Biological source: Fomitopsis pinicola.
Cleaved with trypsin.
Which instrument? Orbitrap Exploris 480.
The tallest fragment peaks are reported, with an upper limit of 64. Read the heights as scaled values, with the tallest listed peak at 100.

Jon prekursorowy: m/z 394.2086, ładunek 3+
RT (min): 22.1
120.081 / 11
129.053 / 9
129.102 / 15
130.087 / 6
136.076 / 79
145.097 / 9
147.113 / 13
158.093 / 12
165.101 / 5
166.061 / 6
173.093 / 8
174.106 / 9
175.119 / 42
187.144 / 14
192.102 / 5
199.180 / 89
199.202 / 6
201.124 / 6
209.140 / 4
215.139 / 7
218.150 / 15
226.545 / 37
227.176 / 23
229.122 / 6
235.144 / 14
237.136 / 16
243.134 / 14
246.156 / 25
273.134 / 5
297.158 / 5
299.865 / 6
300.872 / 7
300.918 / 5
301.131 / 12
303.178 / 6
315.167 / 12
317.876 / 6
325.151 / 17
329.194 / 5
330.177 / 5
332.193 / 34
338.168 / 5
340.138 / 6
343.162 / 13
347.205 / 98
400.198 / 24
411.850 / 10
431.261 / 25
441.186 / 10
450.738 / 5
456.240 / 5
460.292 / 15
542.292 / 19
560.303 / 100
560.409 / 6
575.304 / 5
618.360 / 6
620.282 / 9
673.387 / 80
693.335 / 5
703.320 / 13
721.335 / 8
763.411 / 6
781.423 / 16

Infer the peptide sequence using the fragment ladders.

Taking the precursor at m/z 394.2086 with its charge of 3+, we get a neutral mass of 1179.604 Da.

y ions read from the C-terminal end; the starting point is water plus a proton (19.018):
y1 175.119: +156.101 = R
y2 246.156: +71.037 = A
y3 347.205: +101.049 = T
y4 460.292: +113.087 = L/I
y6 618.360: +158.068 = possibly A + S, or G + T
y7 781.423: +163.063 = Y
How far from the last y ion to MH+? 399.19 = a gap of unknown composition

Reading the b ions from the N-terminus, with a proton (1.007) as the start:
b? 400.198: +399.191 = a gap of unknown composition
b? 620.282: +220.084 = possibly G + Y
b? 721.335: +101.053 = T

The complement of y 618.360 lies 57.02 from b 620.282: G

Result: <gap 399.191>YGTLTAR, incomplete where a mass is shown. Read L as L or I.

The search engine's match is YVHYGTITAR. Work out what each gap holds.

YVH accounts for the 399.191 gap (calc. 399.191).
Peptide mass: 1179.604 Da (calculated).

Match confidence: confident
Interpreted peaks: 136.076: Y immonium | 158.093: y1-17 | 165.101: y3-18^2+ | 174.106: y3^2+ | 175.119: y1 | 235.144: a2 | 246.156: y2 | 273.134: b4-18^2+ | 329.194: y3-18 | 330.177: y3-17 | 347.205: y3 | 400.198: b3 | 450.738: y8-18^2+ | 460.292: y4 | 618.360: y6 | 620.282: b5 | 693.335: a6 | 703.320: b6-18 | 721.335: b6 | 763.411: y7-18 | 781.423: y7